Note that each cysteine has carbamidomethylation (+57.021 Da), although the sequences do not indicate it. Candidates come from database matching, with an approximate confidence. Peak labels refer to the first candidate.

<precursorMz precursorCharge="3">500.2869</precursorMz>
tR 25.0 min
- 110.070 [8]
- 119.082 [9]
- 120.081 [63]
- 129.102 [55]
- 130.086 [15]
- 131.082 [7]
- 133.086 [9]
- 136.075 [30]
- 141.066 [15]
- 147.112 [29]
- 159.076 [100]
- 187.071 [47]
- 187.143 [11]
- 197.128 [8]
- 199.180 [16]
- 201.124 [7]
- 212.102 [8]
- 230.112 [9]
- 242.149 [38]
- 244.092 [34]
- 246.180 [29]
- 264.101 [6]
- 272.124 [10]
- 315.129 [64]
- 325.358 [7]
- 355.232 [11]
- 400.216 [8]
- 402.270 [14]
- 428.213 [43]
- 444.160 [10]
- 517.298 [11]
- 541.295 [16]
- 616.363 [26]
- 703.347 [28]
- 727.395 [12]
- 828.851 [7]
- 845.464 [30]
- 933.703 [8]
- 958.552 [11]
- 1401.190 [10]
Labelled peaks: 147.112 (y1 +K), 246.180 (y2 +V), 402.270 (y4 +GV), 517.298 (y5 +D), 616.363 (y6 +V), 845.464 (y8 +TQ), 958.552 (y9 +I), 187.071 (b2 +DA), 244.092 (b3 +G), 315.129 (b4 +A), 428.213 (b5 +I), 541.295 (b6 +L), 129.102 (y1-H2O), 130.086 (y1-NH3), 727.395 (y7-NH3), 159.076 (a2), 400.216 (a5), 212.102 (internal-TQ-H2O), 230.112 (internal-TQ), 242.149 (internal-GAI), 272.124 (internal-VDG), 355.232 (internal-GAIL)
Leading candidate: DAGAILITQVDGVVK
ID confidence: 0.99
Mods: none
Elemental formula: C66H115N17O22
Calculated mass: 1497.8403 Da
Error: -0.9 ppm
Matched intensity: 70%
Bond coverage: 11 of 14

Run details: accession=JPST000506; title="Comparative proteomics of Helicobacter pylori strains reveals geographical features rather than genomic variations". Conditions of this sample: organism: Helicobacter pylori. The protein sample was treated with trypsin for digestion.